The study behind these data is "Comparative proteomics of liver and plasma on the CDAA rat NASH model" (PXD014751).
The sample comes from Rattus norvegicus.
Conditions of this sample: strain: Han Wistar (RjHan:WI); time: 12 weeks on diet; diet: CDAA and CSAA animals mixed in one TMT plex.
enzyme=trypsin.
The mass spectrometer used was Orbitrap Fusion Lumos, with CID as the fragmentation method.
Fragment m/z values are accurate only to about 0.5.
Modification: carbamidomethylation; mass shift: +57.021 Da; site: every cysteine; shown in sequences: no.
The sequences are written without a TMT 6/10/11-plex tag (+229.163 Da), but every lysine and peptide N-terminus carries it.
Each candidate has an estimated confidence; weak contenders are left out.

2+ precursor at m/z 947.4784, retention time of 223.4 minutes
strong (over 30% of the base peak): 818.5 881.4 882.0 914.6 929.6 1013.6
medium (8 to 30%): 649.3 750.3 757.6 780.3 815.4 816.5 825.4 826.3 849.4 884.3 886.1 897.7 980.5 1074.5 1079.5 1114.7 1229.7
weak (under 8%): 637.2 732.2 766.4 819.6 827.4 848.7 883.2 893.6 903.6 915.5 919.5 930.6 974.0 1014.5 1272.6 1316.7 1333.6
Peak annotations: y(7) = 780.3, y(8) = 881.4, y(9) = 980.5, y(10) = 1079.5, b(5) = 815.4, b(6) = 914.6, b(7) = 1013.6, b(8) = 1114.7, b(9) = 1229.7, b(10) = 1316.7, b(5) 13C = 816.5, b(6) 13C = 915.5, b(7) 13C = 1014.5
Suggested sequence: IEEDVVVTDSGM[Oxidation]ELL
Probability correct: 90%
Modified residues: oxidation on M12
Molecular formula: C78[13C]4H137N16[15N]O31S
Calculated mass: 1892.9492 Da
Mass error: -3.7 ppm
Explained intensity: 45%
Source protein: Xaa-Pro dipeptidase (Pepd, Q5I0D7)
Protein positions: 451-465
Specificity: one end was not made by the enzyme